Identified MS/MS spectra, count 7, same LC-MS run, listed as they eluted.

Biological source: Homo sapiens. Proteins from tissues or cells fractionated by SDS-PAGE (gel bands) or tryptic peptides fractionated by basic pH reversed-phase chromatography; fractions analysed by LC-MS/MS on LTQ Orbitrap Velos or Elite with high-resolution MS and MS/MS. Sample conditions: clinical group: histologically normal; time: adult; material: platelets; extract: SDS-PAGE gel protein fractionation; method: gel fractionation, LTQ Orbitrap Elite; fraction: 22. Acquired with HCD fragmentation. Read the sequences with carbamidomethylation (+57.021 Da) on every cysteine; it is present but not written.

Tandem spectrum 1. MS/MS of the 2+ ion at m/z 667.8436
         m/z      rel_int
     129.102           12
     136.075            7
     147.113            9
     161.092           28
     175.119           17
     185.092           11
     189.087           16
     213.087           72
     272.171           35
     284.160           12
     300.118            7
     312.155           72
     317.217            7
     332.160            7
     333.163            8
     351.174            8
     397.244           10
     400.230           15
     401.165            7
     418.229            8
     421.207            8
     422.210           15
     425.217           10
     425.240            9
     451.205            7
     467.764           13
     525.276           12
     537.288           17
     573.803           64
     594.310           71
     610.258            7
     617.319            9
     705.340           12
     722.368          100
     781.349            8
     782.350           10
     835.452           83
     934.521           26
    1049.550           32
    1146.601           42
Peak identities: 175.119 = y1 +R; 272.171 = y2 +P; 400.230 = y3 +Q; 537.288 = y4 +H; 594.310 = y5 +G; 722.368 = y6 +Q; 835.452 = y7 +I; 418.229 = y7^2; 934.521 = y8 +V; 467.764 = y8^2; 1049.550 = y9 +D; 525.276 = y9^2; 1146.601 = y10 +P; 573.803 = y10^2; 617.319 = y11^2 +S; 189.087 = b2 +TS; 401.165 = b4 +PD; 705.340 = y6-17; 161.092 = a2; 185.092 = SP internal; 213.087 = PD internal; 300.118 = SPD internal; 312.155 = PDV internal; 425.240 = PDVI internal; 451.205 = QGHQ internal
Matches:
1. TSPDVIQGHQPR | firm

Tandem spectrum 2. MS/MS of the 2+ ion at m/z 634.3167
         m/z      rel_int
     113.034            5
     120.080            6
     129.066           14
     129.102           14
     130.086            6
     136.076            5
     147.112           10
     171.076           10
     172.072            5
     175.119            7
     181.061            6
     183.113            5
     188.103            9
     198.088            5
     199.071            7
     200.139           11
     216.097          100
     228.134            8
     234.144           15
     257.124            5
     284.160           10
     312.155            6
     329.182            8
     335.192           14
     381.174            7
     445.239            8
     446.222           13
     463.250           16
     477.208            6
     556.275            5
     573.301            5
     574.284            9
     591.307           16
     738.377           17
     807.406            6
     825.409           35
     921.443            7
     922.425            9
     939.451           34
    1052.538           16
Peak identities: 147.112 = y1 +K; 234.144 = y2 +S; 335.192 = y3 +T; 463.250 = y4 +Q; 591.307 = y5 +Q; 738.377 = y6 +F; 825.409 = y7 +S; 939.451 = y8 +N; 1052.538 = y9 +L; 216.097 = b2 +TN; 329.182 = b3 +L; 129.102 = y1-18; 130.086 = y1-17; 445.239 = y4-18; 446.222 = y4-17; 573.301 = y5-18; 574.284 = y5-17; 807.406 = y7-18; 921.443 = y8-18; 922.425 = y8-17; 198.088 = b2-18; 199.071 = b2-17; 312.155 = b3-17; 188.103 = a2; 200.139 = NL-28 internal; 228.134 = NL internal; 257.124 = QQ internal; 477.208 = NSFQ internal; 120.080 = imm. F
Matches:
1. TNLNSFQQTSK | firm

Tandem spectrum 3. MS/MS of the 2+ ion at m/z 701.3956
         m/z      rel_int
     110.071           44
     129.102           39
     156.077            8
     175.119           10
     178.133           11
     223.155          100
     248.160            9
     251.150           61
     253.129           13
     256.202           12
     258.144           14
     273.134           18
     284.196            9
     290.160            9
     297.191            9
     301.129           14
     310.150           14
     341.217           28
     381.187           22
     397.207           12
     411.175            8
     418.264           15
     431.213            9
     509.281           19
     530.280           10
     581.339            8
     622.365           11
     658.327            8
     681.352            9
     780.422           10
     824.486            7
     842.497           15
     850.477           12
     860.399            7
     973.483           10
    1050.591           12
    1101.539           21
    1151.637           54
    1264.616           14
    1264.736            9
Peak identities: 156.077 = y1 +H; 253.129 = y2 +P; 310.150 = y3 +G; 381.187 = y4 +A; 509.281 = y5 +K; 622.365 = y6 +I; 850.477 = y8 +EV; 1050.591 = y10 +SL; 1151.637 = y11 +T; 251.150 = b2 +HI; 681.352 = b6; 780.422 = b7 +V; 223.155 = a2; 431.213 = TSLE internal; 110.071 = imm. H
Matches:
1. HITSLEVIKAGPH | firm

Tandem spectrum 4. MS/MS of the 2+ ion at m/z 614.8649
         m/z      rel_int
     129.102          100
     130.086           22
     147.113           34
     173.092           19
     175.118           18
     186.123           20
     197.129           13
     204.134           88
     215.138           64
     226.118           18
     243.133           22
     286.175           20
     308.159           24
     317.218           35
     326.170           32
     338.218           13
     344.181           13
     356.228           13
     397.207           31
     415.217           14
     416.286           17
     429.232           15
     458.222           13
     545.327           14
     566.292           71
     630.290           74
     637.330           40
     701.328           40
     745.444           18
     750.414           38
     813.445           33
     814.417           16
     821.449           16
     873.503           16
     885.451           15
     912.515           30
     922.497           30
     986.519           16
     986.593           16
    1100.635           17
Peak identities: 147.113 = y1 +K; 204.134 = y2 +G; 317.218 = y3 +I; 416.286 = y4 +V; 545.327 = y5 +E; 745.444 = y7 +SL; 873.503 = y8 +Q; 986.593 = y9 +I; 1100.635 = y10 +N; 356.228 = b3 +KNI; 813.445 = b7; 912.515 = b8 +V; 129.102 = y1-18; 130.086 = y1-17; 186.123 = y2-18; 226.118 = b2-17; 338.218 = b3-18; 429.232 = SLEV internal; 458.222 = QSLE internal
Matches:
1. KNIQSLEVIGK | firm

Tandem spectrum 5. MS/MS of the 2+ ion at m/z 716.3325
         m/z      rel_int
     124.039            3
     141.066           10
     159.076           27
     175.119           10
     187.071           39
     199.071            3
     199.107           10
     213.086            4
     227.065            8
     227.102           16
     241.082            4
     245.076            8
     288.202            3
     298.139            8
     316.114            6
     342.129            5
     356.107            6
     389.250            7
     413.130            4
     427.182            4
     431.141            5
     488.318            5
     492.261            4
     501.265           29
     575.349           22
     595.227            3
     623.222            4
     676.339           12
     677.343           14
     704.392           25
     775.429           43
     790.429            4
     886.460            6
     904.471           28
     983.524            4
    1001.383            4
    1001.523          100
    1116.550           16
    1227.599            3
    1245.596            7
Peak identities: 175.119 = y1 +R; 288.202 = y2 +L; 389.250 = y3 +T; 488.318 = y4 +V; 575.349 = y5 +S; 704.392 = y6 +E; 775.429 = y7 +A; 904.471 = y8 +E; 1001.523 = y9 +P; 501.265 = y9^2; 1116.550 = y10 +D; 1245.596 = y11 +E; 187.071 = b2 +GE; 316.114 = b3 +E; 431.141 = b4 +D; 886.460 = y8-18; 492.261 = y9-18^2; 413.130 = b4-18; 159.076 = a2; 199.107 = PE-28 internal; 213.086 = DP internal; 227.065 = ED-18 internal; 227.102 = PE internal; 245.076 = ED internal; 298.139 = PEA internal; 342.129 = EDP internal; 427.182 = PEAE internal
Matches:
1. GEEDPEAESVTLR | firm

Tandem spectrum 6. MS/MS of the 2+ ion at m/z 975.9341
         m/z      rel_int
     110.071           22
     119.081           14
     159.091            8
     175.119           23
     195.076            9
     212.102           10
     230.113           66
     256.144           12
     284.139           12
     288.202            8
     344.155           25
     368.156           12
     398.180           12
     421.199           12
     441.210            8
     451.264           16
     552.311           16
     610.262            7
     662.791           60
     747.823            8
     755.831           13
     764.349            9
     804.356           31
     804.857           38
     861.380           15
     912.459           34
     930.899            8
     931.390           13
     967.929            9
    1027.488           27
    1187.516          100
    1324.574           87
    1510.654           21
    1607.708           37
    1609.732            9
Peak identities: 175.119 = y1 +R; 288.202 = y2 +L; 451.264 = y3 +Y; 552.311 = y4 +T; 912.459 = y7 +CSL; 1027.488 = y8 +D; 1187.516 = y9 +C; 1324.574 = y10 +H; 662.791 = y10^2; 1510.654 = y11 +W; 755.831 = y11^2; 1607.708 = y12 +P; 804.356 = y12^2; 861.380 = y13^2 +N; 230.113 = b2 +TQ; 344.155 = b3 +N; 441.210 = b4 +P; 764.349 = b6 +WH; 212.102 = b2-18; 610.262 = b5-17; 256.144 = PW-28 internal; 284.139 = PW internal; 398.180 = NPW internal; 421.199 = PWH internal; 110.071 = imm. H; 159.091 = imm. W; 804.857 = y12^2+i
Matches:
1. TQNPWHCDCSLTYLR | firm

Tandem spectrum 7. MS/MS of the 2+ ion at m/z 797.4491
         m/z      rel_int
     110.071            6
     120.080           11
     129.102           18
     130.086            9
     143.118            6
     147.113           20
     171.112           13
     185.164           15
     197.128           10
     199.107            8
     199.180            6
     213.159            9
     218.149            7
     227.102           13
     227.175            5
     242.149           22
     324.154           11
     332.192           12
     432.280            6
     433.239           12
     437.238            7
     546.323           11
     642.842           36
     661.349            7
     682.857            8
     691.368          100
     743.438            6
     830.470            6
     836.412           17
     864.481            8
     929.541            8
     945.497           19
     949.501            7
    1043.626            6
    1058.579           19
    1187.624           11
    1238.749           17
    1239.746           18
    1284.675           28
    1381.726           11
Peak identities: 147.113 = y1 +K; 332.192 = y3 +GQ; 433.239 = y4 +T; 546.323 = y5 +L; 661.349 = y6 +D; 945.497 = y9 +GNL; 1058.579 = y10 +L; 1187.624 = y11 +E; 1284.675 = y12 +P; 642.842 = y12^2; 1381.726 = y13 +P; 691.368 = y13^2; 213.159 = b2 +VL; 129.102 = y1-18; 130.086 = y1-17; 682.857 = y13-17^2; 185.164 = a2; 143.118 = LG-28 internal; 171.112 = LG internal; 199.107 = PE-28 internal; 227.102 = PE internal; 324.154 = PPE internal; 437.238 = LPPE internal
Matches:
1. VLPPELGNLDLTGQK | firm